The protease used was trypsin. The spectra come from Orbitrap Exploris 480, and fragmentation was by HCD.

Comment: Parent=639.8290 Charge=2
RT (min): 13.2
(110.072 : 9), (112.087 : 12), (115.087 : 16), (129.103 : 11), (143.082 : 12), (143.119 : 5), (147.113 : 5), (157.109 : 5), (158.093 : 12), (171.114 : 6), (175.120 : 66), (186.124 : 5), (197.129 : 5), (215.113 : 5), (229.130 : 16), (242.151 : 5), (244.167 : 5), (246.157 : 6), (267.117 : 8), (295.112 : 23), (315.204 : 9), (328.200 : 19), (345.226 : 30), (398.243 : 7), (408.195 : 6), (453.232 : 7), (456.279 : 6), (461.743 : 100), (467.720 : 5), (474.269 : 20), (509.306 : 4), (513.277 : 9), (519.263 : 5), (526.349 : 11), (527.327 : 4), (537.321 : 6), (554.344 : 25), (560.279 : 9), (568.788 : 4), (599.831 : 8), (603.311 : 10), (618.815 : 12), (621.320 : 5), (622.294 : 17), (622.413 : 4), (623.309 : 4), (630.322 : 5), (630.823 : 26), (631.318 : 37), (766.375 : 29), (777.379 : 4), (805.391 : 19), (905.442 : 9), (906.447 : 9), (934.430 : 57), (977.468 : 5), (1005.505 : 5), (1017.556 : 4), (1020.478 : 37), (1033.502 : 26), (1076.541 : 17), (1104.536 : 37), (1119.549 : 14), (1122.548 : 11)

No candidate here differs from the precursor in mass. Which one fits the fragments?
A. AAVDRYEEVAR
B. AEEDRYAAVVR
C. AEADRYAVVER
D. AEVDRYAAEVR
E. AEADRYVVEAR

A. The b and y ions that match come to 16 for A, 2 for B, 2 for C, 4 for D and 6 for E.

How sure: confident, 99%
Ions assigned:
m/z 461.743: y7²⁺
m/z 175.120: y1
m/z 934.430: b8
m/z 1020.478: y8-NH3
m/z 1104.536: b10
m/z 631.318: precursor-NH3²⁺
m/z 345.226: y3
m/z 766.375: y6
m/z 630.823: precursor-H2O²⁺
m/z 1033.502: b9
m/z 474.269: y4
m/z 328.200: y3-NH3
m/z 805.391: b7
m/z 1076.541: a10
m/z 229.130: y2-NH3
m/z 115.087: a2
m/z 1119.549: y9-NH3
m/z 143.082: b2
m/z 158.093: y1-NH3
m/z 112.087: immonium R-NH3
m/z 603.311: y5
m/z 513.277: b5
m/z 906.447: y7-NH3 13C
m/z 905.442: y7-NH3
m/z 560.279: y9-NH3²⁺
m/z 453.232: y7-NH3²⁺
m/z 246.157: y2
m/z 171.114: int AV
m/z 1005.505: a9
m/z 467.720: b8²⁺
m/z 157.109: y1-H2O
m/z 143.119: int AV-CO
m/z 242.151: b3
m/z 568.788: y9²⁺